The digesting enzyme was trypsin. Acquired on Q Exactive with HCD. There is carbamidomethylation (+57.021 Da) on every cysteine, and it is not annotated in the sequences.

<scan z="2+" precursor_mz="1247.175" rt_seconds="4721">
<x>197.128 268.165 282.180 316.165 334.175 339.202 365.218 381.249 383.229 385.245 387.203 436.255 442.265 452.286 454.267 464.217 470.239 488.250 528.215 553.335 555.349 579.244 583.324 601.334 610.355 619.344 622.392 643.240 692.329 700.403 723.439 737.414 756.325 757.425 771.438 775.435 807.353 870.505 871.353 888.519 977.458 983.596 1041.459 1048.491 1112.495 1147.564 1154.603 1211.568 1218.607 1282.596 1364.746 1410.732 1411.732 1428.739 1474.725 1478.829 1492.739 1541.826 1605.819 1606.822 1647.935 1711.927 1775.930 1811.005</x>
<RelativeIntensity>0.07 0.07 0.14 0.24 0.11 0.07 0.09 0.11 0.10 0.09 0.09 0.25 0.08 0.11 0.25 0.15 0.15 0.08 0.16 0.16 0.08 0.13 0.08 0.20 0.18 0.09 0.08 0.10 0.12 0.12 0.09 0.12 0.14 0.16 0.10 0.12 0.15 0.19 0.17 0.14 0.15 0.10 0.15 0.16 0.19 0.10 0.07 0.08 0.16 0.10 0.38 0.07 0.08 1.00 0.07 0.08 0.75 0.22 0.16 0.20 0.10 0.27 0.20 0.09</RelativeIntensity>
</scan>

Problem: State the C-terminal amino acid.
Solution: That is lysine (K).

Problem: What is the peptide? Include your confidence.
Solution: FSVLTAVGLLPIAVAGIDIDSM[Oxidation]M[Oxidation]K [99%]

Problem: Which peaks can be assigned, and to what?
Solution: y14-CH4SO (1428.74), y14 (1492.74), y17-CH4SO (1711.93), b3-H2O (316.17), y15-CH4SO (1541.83), y17 (1775.93), b6-H2O (601.33), y15 13C (1606.82), y10 (1112.50), b9-H2O (870.51), y7 (871.35), y10-CH4SO (1048.49), y4 (528.22), b8-H2O (757.43), y12-CH4SO (1218.61), y15 (1605.82), y9-CH4SO (977.46), y9 (1041.46), y7-CH4SO (807.35), y4-CH4SO (464.22), y6 (756.33), int(PIA) (282.18), b9 (888.52), y5-CH4SO (579.24), y6-CH4SO (692.33), b8 (775.44), b7-H2O (700.40), int(GLLP) (381.25), int(PIAVA) (452.29), b3 (334.18), y12 (1282.60), y5 (643.24), y11-CH4SO (1147.56), b10-H2O (983.60), int(VLTA) (385.25), b6 (619.34), y18-CH4SO (1811.01), y11 (1211.57), y14-H2O (1474.73)

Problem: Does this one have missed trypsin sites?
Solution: Count: 0.